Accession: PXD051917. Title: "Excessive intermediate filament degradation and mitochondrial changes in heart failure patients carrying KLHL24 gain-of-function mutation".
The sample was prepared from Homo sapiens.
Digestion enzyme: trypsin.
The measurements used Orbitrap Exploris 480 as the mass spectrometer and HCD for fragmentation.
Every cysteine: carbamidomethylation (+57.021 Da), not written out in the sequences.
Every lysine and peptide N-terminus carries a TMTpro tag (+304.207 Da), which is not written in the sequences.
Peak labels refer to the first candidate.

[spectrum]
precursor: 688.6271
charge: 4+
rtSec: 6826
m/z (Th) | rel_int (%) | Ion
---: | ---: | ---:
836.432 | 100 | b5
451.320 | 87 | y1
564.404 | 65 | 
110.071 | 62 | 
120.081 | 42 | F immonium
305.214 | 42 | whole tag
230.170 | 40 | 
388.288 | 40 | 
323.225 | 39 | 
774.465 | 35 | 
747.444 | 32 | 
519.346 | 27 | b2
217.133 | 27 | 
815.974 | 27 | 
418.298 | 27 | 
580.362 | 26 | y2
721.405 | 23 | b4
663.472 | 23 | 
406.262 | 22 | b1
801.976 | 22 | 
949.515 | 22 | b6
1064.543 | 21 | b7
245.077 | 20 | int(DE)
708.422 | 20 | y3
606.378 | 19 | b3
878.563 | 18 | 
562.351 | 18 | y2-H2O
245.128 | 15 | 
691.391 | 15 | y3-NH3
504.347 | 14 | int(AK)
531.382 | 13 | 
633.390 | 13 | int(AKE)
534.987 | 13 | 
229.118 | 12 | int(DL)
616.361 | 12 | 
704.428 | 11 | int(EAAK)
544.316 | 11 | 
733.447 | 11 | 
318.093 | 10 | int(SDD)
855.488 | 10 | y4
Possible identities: {"TLSDDLDEAAKEFQEK": "99%"}
Monoisotopic mass: 2750.4796 Da
Error: -0.1 ppm
Matched intensity: 52%
Bonds covered: 11 of 15
Source protein: RNA cytidine acetyltransferase (NAT10, Q9H0A0)
Location: 932-947
Observed mass: 2750.479 Da
Order not shown by the fragments: E8-E12